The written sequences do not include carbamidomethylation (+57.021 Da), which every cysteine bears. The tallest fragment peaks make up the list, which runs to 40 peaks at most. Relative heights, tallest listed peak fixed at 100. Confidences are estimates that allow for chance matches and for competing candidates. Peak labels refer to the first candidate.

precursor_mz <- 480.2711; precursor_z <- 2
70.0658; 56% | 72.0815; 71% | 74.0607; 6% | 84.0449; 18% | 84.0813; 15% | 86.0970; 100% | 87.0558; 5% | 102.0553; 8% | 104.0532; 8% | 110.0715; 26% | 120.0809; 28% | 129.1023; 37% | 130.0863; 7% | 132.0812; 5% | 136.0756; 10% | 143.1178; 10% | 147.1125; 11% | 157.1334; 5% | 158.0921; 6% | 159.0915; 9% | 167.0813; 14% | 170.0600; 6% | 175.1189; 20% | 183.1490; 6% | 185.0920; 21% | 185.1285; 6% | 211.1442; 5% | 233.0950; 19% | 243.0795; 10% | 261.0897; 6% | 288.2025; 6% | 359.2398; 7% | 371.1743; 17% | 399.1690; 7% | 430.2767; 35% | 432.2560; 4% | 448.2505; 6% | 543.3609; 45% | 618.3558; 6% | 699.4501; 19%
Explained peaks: imm(V) 72.0815, imm(E-H2O) 84.0449, imm(L/I) 86.0970, a(1) 102.0553, imm(M) 104.0532, int(IA-CO) 157.1334, y(1)-NH3 158.0921, y(1) 175.1189, int(IA) 185.1285, a(2) 233.0950, b(2)-H2O 243.0795, b(2) 261.0897, y(2) 288.2025, y(3) 359.2398, b(4)-H2O 399.1690, y(4) 430.2767, y(5) 543.3609, y(7) 699.4501
Proposed peptide: EMGVIAAIR
Confidence: high, 99%
PTMs: none
Molecular formula: C41H74N12O12S
Precursor mass error: +0.7 ppm
Bonds covered: 6 of 8
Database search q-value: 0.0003
Order not shown by the fragments: E1-M2, G3-V4

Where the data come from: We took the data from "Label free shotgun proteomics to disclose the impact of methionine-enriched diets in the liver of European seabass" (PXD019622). The sample was taken from Dicentrarchus labrax. Experimental condition: material: liver; time: 85 days of feeding. Cleavage enzyme: trypsin. The mass spectrometer was Q Exactive.